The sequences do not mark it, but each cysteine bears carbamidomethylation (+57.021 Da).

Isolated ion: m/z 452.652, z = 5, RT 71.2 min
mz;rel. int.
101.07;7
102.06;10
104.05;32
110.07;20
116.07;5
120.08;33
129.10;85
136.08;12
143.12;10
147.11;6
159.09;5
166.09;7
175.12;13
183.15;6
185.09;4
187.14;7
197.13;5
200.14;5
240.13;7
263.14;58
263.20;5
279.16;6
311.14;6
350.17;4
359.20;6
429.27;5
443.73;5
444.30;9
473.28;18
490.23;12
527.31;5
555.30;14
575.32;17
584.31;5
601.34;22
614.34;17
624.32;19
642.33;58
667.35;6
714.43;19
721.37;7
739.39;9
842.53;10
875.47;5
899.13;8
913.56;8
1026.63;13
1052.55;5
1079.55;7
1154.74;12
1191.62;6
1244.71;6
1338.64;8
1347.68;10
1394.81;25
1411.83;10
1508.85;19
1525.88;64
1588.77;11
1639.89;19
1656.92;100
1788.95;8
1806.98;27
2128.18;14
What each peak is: 175.12 is y(1) +R | 473.28 is y(4) +AQV | 601.34 is y(5) +Q | 714.43 is y(6) +L | 913.56 is y(8) +AK | 1026.63 is y(9) +L | 1154.74 is y(10) +K | 1411.83 is y(12) +QE | 1525.88 is y(13) +N | 1656.92 is y(14) +M | 2128.18 is y(18) | 490.23 is b(4) | 584.31 is y(5)-17 | 1394.81 is y(12)-17 | 1508.85 is y(13)-17 | 1639.89 is y(14)-17 | 200.14 is internal AK | 102.06 is imm. E | 104.05 is imm. M
Candidates, best first:
- MKETIMNQEKLAKLQAQVR	very high, 99%
Formula: C96H171N29O29S2; Calculated mass: 2258.2239 Da; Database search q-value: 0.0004; Taxon: Mus musculus; Measured neutral mass: 2258.224 Da

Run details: The sample was obtained from Mus musculus. Prep note: protease digestion skipped. Spectra from Q Exactive.